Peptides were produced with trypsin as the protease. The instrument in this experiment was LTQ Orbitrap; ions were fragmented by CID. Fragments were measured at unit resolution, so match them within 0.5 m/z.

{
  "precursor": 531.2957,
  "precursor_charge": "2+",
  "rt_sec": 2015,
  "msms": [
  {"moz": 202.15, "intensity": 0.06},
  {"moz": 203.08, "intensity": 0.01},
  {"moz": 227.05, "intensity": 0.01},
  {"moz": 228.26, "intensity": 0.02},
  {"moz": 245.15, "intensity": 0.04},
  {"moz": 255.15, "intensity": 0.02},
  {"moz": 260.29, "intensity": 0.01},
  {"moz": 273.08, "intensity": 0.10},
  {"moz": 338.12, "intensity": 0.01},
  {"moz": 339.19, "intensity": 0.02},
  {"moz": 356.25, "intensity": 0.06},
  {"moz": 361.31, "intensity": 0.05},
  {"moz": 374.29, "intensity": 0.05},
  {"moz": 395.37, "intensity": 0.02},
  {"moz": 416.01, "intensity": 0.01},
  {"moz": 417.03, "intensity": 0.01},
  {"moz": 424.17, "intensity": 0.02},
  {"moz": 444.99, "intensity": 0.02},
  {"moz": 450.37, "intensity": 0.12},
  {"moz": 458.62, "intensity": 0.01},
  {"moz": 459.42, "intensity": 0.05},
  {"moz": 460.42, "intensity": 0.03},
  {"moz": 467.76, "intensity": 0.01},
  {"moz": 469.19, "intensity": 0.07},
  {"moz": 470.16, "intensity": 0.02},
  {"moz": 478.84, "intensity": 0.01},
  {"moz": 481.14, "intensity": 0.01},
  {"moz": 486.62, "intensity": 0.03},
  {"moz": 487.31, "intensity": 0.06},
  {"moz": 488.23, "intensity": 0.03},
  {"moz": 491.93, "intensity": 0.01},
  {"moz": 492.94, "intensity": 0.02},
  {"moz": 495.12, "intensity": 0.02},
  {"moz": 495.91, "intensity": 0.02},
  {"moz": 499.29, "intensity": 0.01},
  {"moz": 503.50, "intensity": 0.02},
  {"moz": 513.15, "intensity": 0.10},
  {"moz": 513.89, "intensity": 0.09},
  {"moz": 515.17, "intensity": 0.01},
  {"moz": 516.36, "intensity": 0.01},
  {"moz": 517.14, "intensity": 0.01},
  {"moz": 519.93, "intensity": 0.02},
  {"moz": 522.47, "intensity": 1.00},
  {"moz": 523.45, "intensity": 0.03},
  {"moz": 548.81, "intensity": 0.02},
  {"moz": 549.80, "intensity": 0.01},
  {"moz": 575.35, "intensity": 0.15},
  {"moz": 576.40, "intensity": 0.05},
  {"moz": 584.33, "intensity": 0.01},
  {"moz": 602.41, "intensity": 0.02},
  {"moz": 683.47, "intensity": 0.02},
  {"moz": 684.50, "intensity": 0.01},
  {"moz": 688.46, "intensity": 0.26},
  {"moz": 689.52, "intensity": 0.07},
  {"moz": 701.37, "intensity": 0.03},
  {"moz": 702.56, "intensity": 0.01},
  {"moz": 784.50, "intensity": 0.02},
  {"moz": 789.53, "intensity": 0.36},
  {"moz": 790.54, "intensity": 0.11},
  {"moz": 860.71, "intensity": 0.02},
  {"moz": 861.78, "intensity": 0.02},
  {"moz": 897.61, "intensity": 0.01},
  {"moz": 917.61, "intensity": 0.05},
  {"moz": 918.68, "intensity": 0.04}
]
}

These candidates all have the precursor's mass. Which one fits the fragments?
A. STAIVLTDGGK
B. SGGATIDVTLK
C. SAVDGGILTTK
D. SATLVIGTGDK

Choice B (SGGATIDVTLK). For the b and y ions, the match counts are 3 for A, 17 for B, 4 for C and 3 for D.

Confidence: confident, 99%
Ion assignments: b(3) = 202.15; a(4) = 245.15; b(4)-18 = 255.15; b(4) = 273.08; b(5)-18 = 356.25; y(3) = 361.31; b(5) = 374.29; y(7)^2 = 395.37; y(9)-18^2 = 450.37; b(6) = 487.31; precursor-18^2 = 522.47; y(5) = 575.35; y(5)+i = 576.40; b(8)-18 = 683.47; y(6) = 688.46; y(6)+i = 689.52; b(8) = 701.37; b(8)+i = 702.56; y(7) = 789.53; y(7)+i = 790.54; y(9) = 917.61